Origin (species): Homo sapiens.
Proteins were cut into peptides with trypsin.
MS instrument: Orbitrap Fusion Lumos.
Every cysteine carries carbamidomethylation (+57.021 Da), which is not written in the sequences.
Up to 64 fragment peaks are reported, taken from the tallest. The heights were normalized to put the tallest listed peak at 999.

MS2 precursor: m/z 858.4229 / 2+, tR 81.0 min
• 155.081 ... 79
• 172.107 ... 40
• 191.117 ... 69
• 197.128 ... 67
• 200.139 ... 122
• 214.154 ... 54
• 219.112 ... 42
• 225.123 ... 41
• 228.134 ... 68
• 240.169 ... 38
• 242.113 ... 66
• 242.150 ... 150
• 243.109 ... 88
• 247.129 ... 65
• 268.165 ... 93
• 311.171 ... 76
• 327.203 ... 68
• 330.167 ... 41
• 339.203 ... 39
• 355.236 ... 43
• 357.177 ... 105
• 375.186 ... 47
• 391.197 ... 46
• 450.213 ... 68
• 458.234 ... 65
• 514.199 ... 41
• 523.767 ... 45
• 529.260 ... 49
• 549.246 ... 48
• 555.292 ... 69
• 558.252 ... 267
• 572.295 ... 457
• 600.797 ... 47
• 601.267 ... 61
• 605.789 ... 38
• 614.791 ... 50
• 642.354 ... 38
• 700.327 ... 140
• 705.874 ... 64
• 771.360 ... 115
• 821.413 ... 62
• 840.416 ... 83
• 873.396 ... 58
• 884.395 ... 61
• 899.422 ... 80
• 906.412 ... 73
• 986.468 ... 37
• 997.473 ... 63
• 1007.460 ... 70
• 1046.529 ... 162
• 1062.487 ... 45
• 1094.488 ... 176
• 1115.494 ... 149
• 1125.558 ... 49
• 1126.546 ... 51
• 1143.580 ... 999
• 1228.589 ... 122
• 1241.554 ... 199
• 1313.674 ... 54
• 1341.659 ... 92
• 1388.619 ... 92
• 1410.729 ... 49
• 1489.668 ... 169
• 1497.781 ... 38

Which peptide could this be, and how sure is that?
NQKDDVAQTDLLQID
ID confidence: confident, 99%
Alternative assignments: none close

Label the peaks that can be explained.
| m/z | ion |
|---|---|
| 243.109 | b2+ |
| 247.129 | y2+ |
| 330.167 | internal TDL |
| 355.236 | internal LLQ |
| 357.177 | y3-H2O+ |
| 375.186 | y3+ |
| 450.213 | b8++ |
| 549.246 | b10-H2O++ |
| 558.252 | b10++ |
| 601.267 | b5+ |
| 605.789 | b11-H2O++ |
| 614.791 | b11++ |
| 700.327 | b6+ |
| 771.360 | b7+ |
| 899.422 | b8+ |
| 1115.494 | b10+ |
| 1228.589 | b11+ |
| 1313.674 | a12+ |
| 1341.659 | b12+ |

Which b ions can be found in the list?
b2, b5, b6, b7, b8, b10, b11 and b12.